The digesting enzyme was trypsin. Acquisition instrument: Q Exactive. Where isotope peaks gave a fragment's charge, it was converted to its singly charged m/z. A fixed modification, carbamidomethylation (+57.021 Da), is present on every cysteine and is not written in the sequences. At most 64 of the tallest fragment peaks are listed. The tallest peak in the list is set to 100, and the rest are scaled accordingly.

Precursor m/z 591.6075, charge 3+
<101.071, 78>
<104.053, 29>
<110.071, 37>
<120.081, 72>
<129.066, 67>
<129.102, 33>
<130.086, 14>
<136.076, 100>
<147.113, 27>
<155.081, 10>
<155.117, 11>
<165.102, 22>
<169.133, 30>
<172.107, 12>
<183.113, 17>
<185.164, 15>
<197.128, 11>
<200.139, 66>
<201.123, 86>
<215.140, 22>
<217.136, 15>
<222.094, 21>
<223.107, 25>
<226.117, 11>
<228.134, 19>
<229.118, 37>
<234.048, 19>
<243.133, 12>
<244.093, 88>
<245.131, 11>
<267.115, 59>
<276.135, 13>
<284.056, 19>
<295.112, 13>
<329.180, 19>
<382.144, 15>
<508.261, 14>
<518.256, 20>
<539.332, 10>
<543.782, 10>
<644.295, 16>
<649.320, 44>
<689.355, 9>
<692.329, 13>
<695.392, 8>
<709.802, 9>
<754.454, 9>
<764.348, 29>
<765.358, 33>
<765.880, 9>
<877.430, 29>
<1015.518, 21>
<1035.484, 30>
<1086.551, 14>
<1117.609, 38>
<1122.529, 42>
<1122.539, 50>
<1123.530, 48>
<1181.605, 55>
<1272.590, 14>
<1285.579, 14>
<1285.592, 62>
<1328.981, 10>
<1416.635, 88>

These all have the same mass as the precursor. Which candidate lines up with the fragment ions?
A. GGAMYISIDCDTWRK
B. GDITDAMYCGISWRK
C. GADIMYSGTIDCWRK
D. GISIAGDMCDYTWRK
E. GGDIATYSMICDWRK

C, GADIMYSGTIDCWRK. Matched b and y fragment ions: 1 for A, 1 for B, 12 for C, 1 for D and 3 for E.

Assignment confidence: secure, 99%
Fragment matches:
101.071 a2
104.053 imm. M
129.066 b2
129.102 y1-H2O
130.086 y1-NH3
136.076 imm. Y
147.113 y1
197.128 int. TI-H2O
201.123 int. DI-CO
215.140 int. TI
217.136 int. IM-CO
229.118 int. DI
244.093 b3
245.131 int. IM
267.115 int. MY-CO
295.112 int. MY
382.144 int. MYS
518.256 y8²⁺
649.320 y4
764.348 y5
765.358 y12²⁺
877.430 y6
1035.484 y8
1122.539 y9
1285.592 y10
1416.635 y11